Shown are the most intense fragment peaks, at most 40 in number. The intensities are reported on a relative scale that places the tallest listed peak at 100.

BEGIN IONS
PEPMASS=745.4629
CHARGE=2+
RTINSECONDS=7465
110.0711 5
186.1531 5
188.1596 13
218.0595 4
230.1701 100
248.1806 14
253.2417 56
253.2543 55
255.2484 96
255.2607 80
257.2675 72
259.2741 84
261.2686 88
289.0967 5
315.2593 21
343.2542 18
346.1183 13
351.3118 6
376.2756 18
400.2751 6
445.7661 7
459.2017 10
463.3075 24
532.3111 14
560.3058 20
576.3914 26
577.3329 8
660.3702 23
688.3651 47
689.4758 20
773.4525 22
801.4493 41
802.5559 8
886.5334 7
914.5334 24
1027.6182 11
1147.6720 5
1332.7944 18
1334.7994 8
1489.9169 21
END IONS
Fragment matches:
  376.2756 y_1+ +K[TMT6plex]
  463.3075 y_2+ +S
  576.3914 y_3+ +L
  689.4758 y_4+ +I
  802.5559 y_5+ +I
  1147.6720 y_8+ +GC[Carbamidomethyl]Q
  343.2542 b_1+ +[TMT6plex]-L
  400.2751 b_2+ +G
  560.3058 b_3+ +C[Carbamidomethyl]
  688.3651 b_4+ +Q
  801.4493 b_5+ +I
  914.5334 b_6+ +I
  1027.6182 b_7+ +L
  315.2593 a_1+
  532.3111 a_3+
  660.3702 a_4+
  773.4525 a_5+
  886.5334 a_6+
  1489.9169 p+
  346.1183 internal GC[Carbamidomethyl]Q
  459.2017 internal GC[Carbamidomethyl]QI
  230.1701 tag ion
Best match: [TMT6plex]-LGC[Carbamidomethyl]QIILSK[TMT6plex]
P(correct): 99%
Formula: C61[13C]8H122N14[15N]2O17S
Monoisotopic mass: 1488.9104 Da
Precursor mass error: +0.6 ppm
Intensity explained: 45%
Bonds covered: 8 of 8
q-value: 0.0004
Neutral mass: 1488.911 Da

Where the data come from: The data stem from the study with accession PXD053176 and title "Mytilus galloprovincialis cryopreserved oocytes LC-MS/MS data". Material from Mytilus galloprovincialis was analysed. Sample conditions: material: oocytes; multiplexed conditions: seawater control, DMSO 1.5 M, ethylene glycol 1.5 M, each cryoprotectant with flash freezing or monitored slow freezing; fraction: 8. Protein digestion was performed with trypsin. MS/MS acquired on LTQ Orbitrap Elite.